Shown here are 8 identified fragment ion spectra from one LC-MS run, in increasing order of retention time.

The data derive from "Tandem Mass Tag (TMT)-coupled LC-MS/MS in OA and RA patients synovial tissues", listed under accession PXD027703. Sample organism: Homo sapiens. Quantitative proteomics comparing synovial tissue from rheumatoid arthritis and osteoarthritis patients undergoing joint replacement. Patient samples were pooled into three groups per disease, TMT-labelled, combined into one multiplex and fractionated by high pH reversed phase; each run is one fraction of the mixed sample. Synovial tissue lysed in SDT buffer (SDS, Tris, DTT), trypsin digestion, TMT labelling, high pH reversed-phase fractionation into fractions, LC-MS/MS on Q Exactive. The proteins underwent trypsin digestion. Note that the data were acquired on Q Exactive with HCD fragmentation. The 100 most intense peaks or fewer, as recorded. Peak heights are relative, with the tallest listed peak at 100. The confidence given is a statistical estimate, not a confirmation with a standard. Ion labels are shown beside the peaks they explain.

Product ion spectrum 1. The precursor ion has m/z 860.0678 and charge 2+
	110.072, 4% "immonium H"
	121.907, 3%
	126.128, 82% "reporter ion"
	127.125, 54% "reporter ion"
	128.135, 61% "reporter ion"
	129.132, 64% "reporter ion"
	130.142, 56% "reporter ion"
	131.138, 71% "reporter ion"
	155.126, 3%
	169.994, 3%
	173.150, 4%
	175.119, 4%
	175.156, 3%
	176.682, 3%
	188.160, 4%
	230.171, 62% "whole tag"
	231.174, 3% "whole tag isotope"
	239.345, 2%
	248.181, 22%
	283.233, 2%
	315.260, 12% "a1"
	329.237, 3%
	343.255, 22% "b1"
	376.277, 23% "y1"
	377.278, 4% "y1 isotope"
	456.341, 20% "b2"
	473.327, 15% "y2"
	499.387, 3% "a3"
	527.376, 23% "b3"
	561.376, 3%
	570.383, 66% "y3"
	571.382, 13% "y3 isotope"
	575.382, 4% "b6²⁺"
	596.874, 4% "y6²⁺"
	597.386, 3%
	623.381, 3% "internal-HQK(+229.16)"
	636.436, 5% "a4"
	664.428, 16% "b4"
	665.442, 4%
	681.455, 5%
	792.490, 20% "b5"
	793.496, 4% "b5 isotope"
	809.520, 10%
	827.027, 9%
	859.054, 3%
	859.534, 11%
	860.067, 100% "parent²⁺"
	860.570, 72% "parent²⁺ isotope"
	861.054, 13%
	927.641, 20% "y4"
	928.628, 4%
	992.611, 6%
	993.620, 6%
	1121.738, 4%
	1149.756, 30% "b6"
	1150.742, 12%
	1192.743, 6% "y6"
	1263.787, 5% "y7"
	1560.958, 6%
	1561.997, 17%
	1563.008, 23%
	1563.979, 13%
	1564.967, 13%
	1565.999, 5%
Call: (+229.16)-LLAHQK(+229.16)PPK(+229.16)
Conf.: 99%
Matched intensity: 81% | Bonds covered: 8 of 8 | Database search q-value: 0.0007 | Protein: ATP-dependent 6-phosphofructokinase, liver type (PFKL, P17858) | Protein positions: 387-395

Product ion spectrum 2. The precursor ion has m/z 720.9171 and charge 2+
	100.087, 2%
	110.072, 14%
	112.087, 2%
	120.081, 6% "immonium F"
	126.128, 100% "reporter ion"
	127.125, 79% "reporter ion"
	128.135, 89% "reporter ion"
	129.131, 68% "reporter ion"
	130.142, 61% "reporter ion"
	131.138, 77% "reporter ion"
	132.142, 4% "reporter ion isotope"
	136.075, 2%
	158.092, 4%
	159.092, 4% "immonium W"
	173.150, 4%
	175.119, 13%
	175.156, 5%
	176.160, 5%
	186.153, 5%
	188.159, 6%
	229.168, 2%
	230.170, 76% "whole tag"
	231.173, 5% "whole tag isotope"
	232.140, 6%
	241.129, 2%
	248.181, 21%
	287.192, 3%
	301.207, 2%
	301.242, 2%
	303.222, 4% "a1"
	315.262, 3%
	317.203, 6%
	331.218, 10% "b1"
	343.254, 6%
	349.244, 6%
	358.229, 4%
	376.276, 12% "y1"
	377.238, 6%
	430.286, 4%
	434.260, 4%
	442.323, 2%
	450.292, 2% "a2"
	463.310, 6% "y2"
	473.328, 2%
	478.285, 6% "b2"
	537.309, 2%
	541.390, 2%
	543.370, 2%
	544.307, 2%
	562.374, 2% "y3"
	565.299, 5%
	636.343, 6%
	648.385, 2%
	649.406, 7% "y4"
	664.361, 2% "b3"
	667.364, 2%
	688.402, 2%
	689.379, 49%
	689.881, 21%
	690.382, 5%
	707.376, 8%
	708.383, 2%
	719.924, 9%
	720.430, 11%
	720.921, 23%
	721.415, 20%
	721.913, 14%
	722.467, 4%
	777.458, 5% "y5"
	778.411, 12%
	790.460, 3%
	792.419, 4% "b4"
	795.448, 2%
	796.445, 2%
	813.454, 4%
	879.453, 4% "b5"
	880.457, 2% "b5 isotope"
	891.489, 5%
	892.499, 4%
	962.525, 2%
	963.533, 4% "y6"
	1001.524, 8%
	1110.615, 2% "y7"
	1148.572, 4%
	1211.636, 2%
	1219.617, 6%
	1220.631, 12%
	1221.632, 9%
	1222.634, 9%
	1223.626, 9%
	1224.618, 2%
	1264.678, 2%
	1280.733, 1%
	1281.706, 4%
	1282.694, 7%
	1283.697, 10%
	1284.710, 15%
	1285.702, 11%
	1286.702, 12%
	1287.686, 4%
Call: (+229.16)-TFWQSVSK(+229.16)
Conf.: 90%
Matched intensity: 57% | Bonds covered: 7 of 7 | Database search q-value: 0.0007 | Protein: F-box only protein 4 (FBXO4, Q9UKT5) | Protein positions: 33-40

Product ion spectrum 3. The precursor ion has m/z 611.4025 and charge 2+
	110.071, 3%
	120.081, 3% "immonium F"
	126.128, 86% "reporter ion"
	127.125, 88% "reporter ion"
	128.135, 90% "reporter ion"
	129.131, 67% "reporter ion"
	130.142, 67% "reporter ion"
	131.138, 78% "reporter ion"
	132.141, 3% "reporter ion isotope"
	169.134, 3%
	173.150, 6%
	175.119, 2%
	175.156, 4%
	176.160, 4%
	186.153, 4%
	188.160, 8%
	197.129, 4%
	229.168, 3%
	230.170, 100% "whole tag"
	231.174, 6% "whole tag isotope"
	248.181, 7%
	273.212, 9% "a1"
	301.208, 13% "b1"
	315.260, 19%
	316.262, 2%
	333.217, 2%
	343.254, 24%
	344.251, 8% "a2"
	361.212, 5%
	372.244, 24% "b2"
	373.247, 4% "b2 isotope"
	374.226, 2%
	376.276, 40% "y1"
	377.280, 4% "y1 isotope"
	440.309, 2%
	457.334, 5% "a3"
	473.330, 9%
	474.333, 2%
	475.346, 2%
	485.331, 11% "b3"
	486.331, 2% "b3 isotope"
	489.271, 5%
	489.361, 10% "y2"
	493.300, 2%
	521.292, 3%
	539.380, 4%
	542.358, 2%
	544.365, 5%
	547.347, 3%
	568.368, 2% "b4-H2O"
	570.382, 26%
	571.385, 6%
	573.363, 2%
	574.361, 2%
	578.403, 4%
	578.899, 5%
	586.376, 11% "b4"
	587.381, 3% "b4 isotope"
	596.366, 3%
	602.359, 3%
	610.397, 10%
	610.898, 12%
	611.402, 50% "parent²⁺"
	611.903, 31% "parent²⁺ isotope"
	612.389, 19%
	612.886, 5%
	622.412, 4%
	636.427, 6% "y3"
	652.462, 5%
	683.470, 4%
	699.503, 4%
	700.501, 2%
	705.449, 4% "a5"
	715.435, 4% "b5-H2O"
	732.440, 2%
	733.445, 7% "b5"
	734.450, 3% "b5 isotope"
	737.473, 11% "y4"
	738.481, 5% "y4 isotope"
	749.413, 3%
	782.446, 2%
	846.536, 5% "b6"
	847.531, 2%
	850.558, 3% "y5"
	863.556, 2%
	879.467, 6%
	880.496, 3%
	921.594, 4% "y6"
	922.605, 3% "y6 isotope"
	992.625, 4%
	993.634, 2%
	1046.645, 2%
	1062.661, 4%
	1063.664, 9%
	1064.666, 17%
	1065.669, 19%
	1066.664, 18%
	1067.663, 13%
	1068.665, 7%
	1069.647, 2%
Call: (+229.16)-AAITFLK(+229.16)
Conf.: 99%
Matched intensity: 70% | Bonds covered: 6 of 6 | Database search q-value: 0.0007 | Protein: von Willebrand factor A domain-containing protein 5A (VWA5A, O00534) | Protein positions: 770-776

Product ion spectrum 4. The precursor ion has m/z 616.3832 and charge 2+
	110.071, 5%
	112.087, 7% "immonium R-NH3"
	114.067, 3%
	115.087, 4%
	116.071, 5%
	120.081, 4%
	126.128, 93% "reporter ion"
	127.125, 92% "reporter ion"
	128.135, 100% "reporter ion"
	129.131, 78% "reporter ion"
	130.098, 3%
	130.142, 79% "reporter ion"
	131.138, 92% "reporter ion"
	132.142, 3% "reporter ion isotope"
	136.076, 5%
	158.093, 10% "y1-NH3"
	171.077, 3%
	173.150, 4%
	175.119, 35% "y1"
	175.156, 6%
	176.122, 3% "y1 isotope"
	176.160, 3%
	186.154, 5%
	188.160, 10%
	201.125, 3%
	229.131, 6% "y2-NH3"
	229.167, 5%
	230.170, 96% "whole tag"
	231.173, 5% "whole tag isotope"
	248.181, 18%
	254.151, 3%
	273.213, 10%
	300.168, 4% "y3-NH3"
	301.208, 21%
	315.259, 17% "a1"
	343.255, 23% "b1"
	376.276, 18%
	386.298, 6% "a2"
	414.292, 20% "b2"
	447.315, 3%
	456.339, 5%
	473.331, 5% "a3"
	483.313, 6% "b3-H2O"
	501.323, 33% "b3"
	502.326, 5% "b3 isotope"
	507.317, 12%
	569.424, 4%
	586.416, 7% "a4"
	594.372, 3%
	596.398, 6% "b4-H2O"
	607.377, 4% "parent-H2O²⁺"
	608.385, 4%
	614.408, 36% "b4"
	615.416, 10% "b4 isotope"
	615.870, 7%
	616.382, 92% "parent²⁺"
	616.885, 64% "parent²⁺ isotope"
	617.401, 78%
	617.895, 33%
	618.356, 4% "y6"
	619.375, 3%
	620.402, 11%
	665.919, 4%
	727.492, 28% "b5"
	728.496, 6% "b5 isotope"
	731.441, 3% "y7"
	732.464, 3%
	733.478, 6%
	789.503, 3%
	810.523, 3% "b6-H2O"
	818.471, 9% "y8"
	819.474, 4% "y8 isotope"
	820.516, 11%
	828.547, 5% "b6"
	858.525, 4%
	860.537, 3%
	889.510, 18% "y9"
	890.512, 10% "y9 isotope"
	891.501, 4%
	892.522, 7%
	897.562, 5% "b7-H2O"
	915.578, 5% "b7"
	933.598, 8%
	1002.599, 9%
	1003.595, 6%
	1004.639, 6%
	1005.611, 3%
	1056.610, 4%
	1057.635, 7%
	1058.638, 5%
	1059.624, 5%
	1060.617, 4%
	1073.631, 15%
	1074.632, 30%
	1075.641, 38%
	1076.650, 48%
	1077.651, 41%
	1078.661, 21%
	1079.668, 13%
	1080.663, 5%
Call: (+229.16)-LASILTSAAR
Conf.: 99%
Matched intensity: 65% | Bonds covered: 8 of 9 | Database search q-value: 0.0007 | Protein: Bifunctional coenzyme A synthase (COASY, Q13057) | Protein positions: 22-31

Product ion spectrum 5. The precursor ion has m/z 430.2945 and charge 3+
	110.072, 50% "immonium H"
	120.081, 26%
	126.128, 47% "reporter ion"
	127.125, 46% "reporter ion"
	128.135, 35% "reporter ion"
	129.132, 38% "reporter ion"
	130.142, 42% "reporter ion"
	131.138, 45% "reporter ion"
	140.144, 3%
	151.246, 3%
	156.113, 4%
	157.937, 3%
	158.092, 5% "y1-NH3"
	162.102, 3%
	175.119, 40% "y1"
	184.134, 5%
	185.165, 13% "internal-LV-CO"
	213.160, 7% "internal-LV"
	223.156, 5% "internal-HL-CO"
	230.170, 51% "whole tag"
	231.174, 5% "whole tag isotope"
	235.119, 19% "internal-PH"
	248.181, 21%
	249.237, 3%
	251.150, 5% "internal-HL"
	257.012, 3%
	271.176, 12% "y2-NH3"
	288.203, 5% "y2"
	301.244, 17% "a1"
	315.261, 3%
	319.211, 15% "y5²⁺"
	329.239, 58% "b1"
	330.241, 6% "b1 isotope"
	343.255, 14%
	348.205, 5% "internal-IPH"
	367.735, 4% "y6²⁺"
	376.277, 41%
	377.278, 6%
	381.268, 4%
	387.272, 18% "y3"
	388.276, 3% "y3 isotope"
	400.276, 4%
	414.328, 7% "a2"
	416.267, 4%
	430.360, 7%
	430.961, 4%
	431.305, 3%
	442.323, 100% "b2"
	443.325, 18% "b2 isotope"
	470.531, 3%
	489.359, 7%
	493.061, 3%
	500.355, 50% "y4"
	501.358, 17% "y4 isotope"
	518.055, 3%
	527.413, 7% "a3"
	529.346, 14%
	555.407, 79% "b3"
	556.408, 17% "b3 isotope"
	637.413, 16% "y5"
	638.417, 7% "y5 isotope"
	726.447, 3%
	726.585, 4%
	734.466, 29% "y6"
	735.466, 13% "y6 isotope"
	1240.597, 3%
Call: (+229.16)-VLIPHLVIR
Conf.: 99%
Matched intensity: 82% | Bonds covered: 8 of 8 | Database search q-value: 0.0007 | Protein: Serine-protein kinase ATM (ATM, Q13315) | Protein positions: 1254-1262

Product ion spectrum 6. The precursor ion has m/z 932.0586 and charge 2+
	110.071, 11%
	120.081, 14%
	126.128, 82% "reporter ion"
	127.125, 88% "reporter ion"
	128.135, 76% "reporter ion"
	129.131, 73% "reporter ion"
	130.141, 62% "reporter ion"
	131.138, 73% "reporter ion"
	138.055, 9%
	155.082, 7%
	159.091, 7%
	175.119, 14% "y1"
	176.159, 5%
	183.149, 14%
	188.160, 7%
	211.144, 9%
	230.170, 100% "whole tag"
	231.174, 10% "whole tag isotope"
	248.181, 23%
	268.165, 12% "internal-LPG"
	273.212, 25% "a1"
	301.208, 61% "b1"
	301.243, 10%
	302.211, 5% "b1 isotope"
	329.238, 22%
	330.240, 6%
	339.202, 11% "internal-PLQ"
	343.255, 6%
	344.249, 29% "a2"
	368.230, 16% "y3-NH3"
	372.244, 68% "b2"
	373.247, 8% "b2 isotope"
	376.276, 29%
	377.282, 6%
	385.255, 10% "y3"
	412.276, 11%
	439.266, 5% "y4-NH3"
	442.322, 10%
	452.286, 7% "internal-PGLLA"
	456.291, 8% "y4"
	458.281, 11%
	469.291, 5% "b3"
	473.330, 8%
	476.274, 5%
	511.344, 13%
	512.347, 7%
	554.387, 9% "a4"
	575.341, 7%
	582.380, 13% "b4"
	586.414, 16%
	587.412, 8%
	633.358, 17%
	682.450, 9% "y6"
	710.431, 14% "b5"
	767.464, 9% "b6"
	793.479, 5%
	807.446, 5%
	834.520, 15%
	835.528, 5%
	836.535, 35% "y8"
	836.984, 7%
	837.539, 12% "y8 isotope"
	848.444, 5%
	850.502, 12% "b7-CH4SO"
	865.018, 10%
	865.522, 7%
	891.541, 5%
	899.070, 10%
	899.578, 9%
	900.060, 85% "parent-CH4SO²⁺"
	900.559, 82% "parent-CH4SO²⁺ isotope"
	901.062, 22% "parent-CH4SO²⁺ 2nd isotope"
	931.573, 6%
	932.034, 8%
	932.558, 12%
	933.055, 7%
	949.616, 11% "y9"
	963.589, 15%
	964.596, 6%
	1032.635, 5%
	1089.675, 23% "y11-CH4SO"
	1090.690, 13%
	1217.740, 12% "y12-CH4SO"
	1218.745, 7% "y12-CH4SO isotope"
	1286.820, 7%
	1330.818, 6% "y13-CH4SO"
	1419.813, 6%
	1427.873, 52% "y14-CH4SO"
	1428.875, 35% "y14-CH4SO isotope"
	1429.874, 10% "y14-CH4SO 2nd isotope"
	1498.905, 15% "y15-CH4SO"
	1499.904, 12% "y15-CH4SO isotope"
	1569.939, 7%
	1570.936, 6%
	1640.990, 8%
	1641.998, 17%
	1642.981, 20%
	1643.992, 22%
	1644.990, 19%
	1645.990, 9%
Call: (+229.16)-AAPLQGM(+15.99)LPGLLAPLR
Conf.: 99%
Matched intensity: 70% | Bonds covered: 12 of 15 | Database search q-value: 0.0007 | Protein: Collagen alpha-3(VI) chain (COL6A3, P12111) | Protein positions: 610-625

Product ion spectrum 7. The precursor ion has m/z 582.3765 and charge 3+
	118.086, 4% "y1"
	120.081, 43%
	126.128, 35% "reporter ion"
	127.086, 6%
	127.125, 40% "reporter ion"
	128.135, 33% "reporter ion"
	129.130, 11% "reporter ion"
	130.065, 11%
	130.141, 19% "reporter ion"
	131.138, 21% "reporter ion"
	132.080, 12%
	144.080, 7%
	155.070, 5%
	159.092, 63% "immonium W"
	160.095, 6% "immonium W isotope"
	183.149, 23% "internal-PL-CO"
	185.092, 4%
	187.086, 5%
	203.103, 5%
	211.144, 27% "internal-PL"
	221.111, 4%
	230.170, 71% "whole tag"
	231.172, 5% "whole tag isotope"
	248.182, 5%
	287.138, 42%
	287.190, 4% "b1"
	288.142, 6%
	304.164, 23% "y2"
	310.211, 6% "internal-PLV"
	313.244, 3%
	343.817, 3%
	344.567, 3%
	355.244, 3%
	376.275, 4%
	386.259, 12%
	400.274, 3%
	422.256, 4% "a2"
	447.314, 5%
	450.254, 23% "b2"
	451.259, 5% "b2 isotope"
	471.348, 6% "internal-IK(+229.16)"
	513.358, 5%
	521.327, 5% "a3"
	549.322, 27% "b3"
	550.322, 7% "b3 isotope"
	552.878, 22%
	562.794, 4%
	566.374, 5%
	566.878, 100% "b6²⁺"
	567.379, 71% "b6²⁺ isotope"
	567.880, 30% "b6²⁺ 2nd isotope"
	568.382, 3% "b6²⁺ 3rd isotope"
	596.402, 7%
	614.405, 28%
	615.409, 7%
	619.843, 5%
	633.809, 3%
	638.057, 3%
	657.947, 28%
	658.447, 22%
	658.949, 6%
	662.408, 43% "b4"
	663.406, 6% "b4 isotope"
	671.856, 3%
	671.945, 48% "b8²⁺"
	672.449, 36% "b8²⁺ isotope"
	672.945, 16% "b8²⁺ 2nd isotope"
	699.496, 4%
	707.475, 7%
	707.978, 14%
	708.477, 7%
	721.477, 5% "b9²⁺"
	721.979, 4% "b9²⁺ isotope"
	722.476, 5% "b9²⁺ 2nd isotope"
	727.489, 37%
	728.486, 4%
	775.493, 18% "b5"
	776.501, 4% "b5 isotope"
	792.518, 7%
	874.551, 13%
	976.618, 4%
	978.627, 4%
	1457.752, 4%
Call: (+229.16)-GYVIIK(+229.16)PLVWV
Conf.: 99%
Matched intensity: 66% | Bonds covered: 9 of 10 | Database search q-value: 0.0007 | Protein: Serum amyloid P-component (APCS, P02743) | Protein positions: 213-223

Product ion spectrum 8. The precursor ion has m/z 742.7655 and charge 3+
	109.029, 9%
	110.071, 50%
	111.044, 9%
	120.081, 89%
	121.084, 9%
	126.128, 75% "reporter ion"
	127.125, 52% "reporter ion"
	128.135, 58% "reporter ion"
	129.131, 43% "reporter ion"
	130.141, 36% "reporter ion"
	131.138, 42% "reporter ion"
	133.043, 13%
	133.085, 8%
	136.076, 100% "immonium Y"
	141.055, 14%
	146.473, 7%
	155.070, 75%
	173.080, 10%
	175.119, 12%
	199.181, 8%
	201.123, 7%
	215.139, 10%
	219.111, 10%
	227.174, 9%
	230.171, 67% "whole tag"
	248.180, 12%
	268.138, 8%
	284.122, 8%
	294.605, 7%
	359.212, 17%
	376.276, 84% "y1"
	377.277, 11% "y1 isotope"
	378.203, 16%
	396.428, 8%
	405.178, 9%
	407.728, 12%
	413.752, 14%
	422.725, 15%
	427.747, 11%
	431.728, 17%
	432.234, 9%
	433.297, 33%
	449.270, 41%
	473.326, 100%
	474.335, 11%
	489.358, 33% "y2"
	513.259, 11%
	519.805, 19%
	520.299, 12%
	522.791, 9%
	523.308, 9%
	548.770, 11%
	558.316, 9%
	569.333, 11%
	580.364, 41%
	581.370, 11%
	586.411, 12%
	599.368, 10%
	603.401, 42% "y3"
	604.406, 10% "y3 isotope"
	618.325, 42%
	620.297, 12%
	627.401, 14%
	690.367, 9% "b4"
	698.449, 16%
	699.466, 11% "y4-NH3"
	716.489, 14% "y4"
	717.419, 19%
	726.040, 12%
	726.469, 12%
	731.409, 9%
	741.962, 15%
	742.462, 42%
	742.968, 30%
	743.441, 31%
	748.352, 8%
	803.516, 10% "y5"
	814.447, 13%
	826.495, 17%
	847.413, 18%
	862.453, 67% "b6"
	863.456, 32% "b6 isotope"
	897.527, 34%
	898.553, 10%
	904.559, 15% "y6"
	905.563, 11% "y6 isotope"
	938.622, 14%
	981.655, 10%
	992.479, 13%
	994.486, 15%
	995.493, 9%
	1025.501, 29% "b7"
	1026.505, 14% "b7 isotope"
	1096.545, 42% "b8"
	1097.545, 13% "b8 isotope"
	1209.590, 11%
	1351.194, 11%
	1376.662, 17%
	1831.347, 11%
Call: (+229.16)-MVETTAYALLTSLNLK(+229.16)
Conf.: 99%
Matched intensity: 41% | Bonds covered: 10 of 15 | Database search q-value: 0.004 | Protein: Complement C5 (C5, P01031) | Protein positions: 1247-1262